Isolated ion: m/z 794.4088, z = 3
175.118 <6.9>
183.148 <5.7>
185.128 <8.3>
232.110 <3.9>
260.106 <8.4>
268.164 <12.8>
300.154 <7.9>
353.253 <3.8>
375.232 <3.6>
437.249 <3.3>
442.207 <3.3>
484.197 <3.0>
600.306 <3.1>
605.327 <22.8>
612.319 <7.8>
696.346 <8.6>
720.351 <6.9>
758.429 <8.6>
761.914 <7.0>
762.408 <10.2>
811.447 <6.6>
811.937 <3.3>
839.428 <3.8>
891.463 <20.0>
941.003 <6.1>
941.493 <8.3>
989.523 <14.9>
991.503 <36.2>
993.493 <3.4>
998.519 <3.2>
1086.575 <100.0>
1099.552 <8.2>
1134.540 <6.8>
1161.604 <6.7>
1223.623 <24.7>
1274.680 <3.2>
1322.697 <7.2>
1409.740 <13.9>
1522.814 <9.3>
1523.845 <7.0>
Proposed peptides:
1. LADSNVC(cam)VLSVHPGLVDTEVTR (99%)
Formula: C101H169N29O35S
Error: -0.5 ppm
Explained intensity: 70%
Peak labels:
175.118 → y(1)
185.128 → b(2)
232.110 → int. VC(cam)-CO
260.106 → int. VC(cam)
268.164 → int. PGL
300.154 → b(3)
375.232 → y(3)
437.249 → int. LSVH
484.197 → b(5)-NH3
600.306 → b(6)
605.327 → y(5)
612.319 → y(11)^2
720.351 → y(6)
761.914 → y(14)^2
811.447 → y(15)^2
891.463 → y(16)^2
941.003 → y(17)^2
989.523 → y(9)
1086.575 → y(10)
1223.623 → y(11)
1322.697 → y(12)
1409.740 → y(13)
1522.814 → y(14)

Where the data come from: Derived from Mytilus edulis. Sample details: material: digestive gland mitochondria; extract: phosphoprotein enrichment; treatment: hypoxia-reoxygenation (10 min anoxia, 15 min reoxygenation). For digestion, trypsin was used. The mass spectrometer used for acquisition was Q Exactive.